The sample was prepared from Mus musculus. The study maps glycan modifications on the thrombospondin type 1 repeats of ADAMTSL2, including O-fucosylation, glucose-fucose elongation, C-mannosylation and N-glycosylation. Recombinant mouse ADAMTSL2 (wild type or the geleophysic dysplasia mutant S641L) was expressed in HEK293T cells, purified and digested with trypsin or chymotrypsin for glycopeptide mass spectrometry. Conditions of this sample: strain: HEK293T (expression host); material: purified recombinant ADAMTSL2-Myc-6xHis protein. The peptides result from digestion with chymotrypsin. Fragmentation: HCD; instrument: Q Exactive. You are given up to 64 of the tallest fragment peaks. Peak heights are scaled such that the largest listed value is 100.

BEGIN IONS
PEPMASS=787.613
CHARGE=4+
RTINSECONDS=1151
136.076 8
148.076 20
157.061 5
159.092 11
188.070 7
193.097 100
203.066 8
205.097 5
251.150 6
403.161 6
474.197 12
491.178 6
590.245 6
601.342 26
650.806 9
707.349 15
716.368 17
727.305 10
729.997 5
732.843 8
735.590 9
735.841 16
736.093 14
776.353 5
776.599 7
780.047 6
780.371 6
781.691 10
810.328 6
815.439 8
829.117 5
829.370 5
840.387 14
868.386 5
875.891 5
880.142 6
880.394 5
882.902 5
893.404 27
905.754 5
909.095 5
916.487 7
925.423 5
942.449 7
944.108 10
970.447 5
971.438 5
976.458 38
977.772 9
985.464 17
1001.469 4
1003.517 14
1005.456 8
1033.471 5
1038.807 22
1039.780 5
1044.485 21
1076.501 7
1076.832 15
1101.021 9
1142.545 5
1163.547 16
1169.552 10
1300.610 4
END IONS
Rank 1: (cam)-YPDDYVHISSKPC(cam)DLHC(cam)STVDGQRQL - weak, 40%; YPDDYVH(cam)ISSKPC(cam)DLHC(cam)STVDGQRQL - very weak, 10%; YPD(cam)DYVHISSKPC(cam)DLHC(cam)STVDGQRQL - very weak, 10%; YPDD(cam)YVHISSKPC(cam)DLHC(cam)STVDGQRQL - very weak, 10%
Observed mass: 3146.423 Da
What each peak is (first sequence): immonium Y 136.076, a1 193.097, HI internal 251.150, b7++ 474.197, PDDY internal 491.178, PDDYV internal 590.245, y5 601.342, y11++ 650.806, y12++ 707.349, y6 716.368, PDDYVH internal 727.305, y20+++ 780.047, b6 810.328, y7 815.439, y15++ 893.404, y23+++ 905.754, y8 916.487, y24+++ 944.108, y25+++ 976.458, y9 1003.517, y18++ 1044.485, y19++ 1101.021, y10 1163.547, y20++ 1169.552, y11 1300.610